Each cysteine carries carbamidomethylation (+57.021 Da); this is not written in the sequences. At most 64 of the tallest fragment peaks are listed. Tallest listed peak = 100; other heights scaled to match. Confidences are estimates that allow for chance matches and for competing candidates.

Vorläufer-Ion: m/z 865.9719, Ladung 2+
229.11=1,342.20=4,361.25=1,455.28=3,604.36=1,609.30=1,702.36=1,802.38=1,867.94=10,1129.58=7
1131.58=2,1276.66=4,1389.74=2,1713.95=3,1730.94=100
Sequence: EVLLFPAMKPEDK[hydroxyisobutyryl]K
Estimated confidence: less likely, 35%
Alternatives: n/a
Peak assignments: 229.11 b2, 342.20 b3, 361.25 y2, 455.28 b4, 702.36 y5, 1129.58 y9, 1276.66 y10, 1389.74 y11, 1730.94 precursor

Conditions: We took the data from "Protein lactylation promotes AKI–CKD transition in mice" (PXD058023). Taxonomy: Mus musculus. Conditions of this sample: material: kidney. Proteins were proteolysed with trypsin. Data acquired on timsTOF Pro. The software merged each recognised isotope cluster into one peak at charge 1.